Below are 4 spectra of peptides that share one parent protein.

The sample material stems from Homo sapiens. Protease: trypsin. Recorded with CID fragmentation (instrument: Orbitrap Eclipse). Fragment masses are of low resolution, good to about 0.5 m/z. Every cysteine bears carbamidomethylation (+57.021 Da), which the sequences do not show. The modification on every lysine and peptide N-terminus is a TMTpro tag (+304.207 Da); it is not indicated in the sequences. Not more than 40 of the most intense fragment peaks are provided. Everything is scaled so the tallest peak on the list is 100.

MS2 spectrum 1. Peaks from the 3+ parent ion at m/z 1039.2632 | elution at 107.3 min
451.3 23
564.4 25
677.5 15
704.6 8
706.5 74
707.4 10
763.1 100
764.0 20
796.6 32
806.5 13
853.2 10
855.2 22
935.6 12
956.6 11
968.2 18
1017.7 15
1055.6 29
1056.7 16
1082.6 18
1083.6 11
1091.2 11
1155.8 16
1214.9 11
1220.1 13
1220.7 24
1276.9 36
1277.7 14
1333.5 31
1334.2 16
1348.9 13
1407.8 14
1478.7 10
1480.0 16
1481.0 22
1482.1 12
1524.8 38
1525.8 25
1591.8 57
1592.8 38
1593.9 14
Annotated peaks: 451.3: y1 +K, 564.4: y2 +I, 677.5: y3 +L, 806.5: y4 +E, 935.6: y5 +E, 1082.6: y6 +F, 1407.8: y9 +PEV, 704.6: y9^2, 1591.8: y11 +PS, 796.6: y11^2, 853.2: y12^2 +I, 1348.9: y21^2, 956.6: b6, 1055.6: b7 +V, 706.5: b10^2 +PMQ, 1524.8: b11 +I, 763.1: b11^2, 855.2: b13^2 +PS, 968.2: b15^2 +PE, 1017.7: b16^2 +V, 1091.2: b17^2 +F, 1155.8: b18^2 +E, 1220.1: b19^2 +E, 1276.9: b20^2 +L, 1333.5: b21^2 +I, 1056.7: b7 iso1, 1083.6: y6 iso1, 1525.8: b11 iso1, 1592.8: y11 iso1
Peptide: DRIPGIVPMQIPSPEVFEELIK
Match probability: 0.99

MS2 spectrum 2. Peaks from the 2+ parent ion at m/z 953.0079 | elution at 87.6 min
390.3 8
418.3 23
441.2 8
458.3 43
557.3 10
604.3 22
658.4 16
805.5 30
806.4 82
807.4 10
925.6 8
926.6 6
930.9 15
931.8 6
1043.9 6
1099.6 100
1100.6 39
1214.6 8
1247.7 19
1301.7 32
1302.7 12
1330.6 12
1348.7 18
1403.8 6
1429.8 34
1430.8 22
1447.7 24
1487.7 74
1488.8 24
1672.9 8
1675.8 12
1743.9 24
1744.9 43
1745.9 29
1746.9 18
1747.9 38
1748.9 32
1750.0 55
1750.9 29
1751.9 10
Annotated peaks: 458.3: y4, 557.3: y5 +V, 658.4: y6 +T, 805.5: y7 +F, 1099.6: y9 +FF, 1214.6: y10 +D, 1301.7: y11 +S, 1430.8: y12 +E, 1487.7: y13 +G, 418.3: b1 +I, 604.3: b3 +GE, 806.4: b5 +SD, 1247.7: b8 +FFF, 1348.7: b9 +T, 1447.7: b10 +V, 441.2: y4-NH3, 1330.6: b9-H2O, 1429.8: b10-H2O, 390.3: a1, 925.6: a6, 807.4: b5 iso1, 1302.7: y11 iso1, 1488.8: y13 iso1
Peptide: IGESDFFFTVPVSR
Match probability: 0.99

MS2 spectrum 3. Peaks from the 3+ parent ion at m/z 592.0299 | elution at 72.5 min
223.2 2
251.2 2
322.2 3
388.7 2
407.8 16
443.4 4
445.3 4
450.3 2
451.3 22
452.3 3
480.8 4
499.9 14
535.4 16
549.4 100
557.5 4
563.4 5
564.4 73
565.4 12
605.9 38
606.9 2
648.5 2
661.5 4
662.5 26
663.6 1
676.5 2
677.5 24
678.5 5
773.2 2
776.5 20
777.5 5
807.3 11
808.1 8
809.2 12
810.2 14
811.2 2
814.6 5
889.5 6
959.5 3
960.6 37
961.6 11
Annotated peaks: 451.3: y1 +K, 564.4: y2 +L, 677.5: y3 +I, 814.6: y4 +H, 407.8: y4^2, 499.9: y6^2 +IA, 557.5: y7^2 +D, 661.5: b4, 776.5: b5 +D, 889.5: b6 +I, 445.3: b6^2, 960.6: b7 +A, 480.8: b7^2, 549.4: b8^2 +H, 605.9: b9^2 +I, 662.5: b10^2 +L, 452.3: y1 iso1, 565.4: y2 iso1, 678.5: y3 iso1, 777.5: b5 iso1, 961.6: b7 iso1
Peptide: GVAEDIAHILK
Match probability: 0.99

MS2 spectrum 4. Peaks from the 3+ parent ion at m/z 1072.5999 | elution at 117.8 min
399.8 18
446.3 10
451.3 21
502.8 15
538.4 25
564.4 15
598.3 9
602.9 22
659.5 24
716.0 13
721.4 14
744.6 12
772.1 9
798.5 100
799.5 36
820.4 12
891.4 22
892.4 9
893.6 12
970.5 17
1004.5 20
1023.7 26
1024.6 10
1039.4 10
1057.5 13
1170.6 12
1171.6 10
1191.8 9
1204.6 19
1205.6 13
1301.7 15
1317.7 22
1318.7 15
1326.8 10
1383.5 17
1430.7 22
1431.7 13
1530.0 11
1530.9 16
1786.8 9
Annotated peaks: 451.3: y1 +K, 564.4: y2 +L, 798.5: y4 +PH, 399.8: y4^2, 970.5: y6 +GD, 1057.5: y7 +S, 1170.6: y8 +L, 1301.7: y9 +M, 772.1: y11^2 +LQ, 893.6: y14^2 +GAD, 721.4: b4, 820.4: b5 +V, 891.4: b6 +A, 446.3: b6^2, 1004.5: b7 +L, 502.8: b7^2, 538.4: b8^2 +A, 1204.6: b9 +E, 602.9: b9^2, 1317.7: b10 +I, 659.5: b10^2, 1430.7: b11 +L, 744.6: b12^2 +G, 1786.8: b15 +ADL, 1023.7: b17^2 +QM, 1326.8: b23^2, 1383.5: b24^2 +L, 799.5: y4 iso1, 892.4: b6 iso1, 1171.6: y8 iso1, 1205.6: b9 iso1, 1318.7: b10 iso1, 1431.7: b11 iso1
Peptide: VTSEVALAEILGADLQMLSGDPHLK
Match probability: 0.99

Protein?
Retinol-binding protein 3 (RBP3, P10745).

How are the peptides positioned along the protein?
GVAEDIAHILK (237-247), IGESDFFFTVPVSR (271-284), VTSEVALAEILGADLQMLSGDPHLK (975-999), DRIPGIVPMQIPSPEVFEELIK (1009-1030).

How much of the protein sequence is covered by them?
Out of 1247 residues, 72; that is 6%.